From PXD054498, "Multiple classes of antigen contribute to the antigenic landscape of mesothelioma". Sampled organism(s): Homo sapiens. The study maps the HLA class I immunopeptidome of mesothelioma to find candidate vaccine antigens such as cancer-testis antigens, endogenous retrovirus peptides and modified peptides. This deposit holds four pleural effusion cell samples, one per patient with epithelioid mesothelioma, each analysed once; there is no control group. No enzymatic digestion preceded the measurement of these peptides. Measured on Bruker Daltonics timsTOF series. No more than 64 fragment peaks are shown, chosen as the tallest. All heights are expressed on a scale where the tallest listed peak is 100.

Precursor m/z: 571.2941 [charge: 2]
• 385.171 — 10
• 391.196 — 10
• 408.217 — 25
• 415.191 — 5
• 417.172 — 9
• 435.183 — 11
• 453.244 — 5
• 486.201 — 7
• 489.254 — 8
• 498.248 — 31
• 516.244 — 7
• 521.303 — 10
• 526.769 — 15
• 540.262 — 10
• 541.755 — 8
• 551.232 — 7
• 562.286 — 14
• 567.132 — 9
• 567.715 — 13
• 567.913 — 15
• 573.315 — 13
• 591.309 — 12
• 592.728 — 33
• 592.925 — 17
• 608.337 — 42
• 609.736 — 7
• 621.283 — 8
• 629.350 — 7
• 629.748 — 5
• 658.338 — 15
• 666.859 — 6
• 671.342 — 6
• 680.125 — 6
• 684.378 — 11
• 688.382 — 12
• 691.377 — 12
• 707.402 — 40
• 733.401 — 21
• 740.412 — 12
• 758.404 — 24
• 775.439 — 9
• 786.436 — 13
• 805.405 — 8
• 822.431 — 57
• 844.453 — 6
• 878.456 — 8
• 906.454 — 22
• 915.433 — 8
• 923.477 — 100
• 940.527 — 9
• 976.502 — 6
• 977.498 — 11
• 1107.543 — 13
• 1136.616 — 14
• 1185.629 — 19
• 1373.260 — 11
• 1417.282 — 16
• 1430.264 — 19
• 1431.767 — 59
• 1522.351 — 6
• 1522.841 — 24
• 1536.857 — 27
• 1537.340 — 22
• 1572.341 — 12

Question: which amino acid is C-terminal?
The residue is phenylalanine (F).

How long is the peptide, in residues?
10 residues long.

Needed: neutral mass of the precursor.
Neutral mass: 1140.574 Da; formula: (m/z − 1.00728) × 2.

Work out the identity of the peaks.
408.217	y3
521.303	y4
608.337	y5
707.402	y6
822.431	y7
923.477	y8
435.183	b4
621.283	b6
976.502	b9
391.196	y3-NH3
591.309	y5-NH3
805.405	y7-NH3
906.454	y8-NH3
526.769	y9-H2O^2
417.172	b4-H2O
516.244	b5-H2O
844.453	b8-H2O
562.286	parent-H2O^2

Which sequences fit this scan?
AFTDVSIKNF (99%)